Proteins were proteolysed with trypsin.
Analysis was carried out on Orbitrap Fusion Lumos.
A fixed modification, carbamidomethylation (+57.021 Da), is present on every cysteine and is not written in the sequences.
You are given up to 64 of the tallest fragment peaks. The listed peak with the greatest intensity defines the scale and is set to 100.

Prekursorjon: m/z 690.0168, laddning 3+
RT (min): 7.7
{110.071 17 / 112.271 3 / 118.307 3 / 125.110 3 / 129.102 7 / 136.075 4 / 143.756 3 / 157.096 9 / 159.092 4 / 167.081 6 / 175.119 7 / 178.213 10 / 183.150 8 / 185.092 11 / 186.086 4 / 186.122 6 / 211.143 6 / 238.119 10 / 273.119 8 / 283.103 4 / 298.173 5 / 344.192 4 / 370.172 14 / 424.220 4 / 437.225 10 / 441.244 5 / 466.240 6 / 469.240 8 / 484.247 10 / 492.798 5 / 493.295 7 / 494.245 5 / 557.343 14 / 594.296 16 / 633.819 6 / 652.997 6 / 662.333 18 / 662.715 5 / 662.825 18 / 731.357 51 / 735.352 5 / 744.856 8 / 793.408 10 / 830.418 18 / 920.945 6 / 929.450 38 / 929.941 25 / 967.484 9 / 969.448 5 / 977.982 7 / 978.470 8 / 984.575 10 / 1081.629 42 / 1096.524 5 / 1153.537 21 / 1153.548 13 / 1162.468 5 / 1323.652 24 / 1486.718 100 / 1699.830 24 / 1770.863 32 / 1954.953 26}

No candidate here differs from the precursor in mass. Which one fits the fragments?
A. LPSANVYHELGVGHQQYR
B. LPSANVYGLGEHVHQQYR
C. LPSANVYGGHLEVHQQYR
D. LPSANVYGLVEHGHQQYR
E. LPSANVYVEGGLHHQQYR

The answer is B.

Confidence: firm, 99%
Fragment assignments: 175.119 (y1 +R); 466.240 (y3 +QY); 594.296 (y4 +Q); 731.357 (y5 +H); 830.418 (y6 +V); 967.484 (y7 +H); 484.247 (y7 2+); 1096.524 (y8 +E); 1153.548 (y9 +G); 633.819 (y10 2+ +L); 1323.652 (y11 +G); 662.333 (y11 2+); 1486.718 (y12 +Y); 1699.830 (y14 +NV); 1770.863 (y15 +A); 929.450 (y16 2+ +S); 1954.953 (y17 +P); 977.982 (y17 2+); 211.143 (b2 +LP); 298.173 (b3 +S); 735.352 (y12-NH3 2+); 920.945 (y16-NH3 2+); 183.150 (a2); 157.096 (internal PS-CO); 167.081 (internal PS-H2O); 185.092 (internal PS); 186.086 (internal AN); 273.119 (internal SAN); 370.172 (internal PSAN); 469.240 (internal PSANV); 110.071 (imm H); 136.075 (imm Y)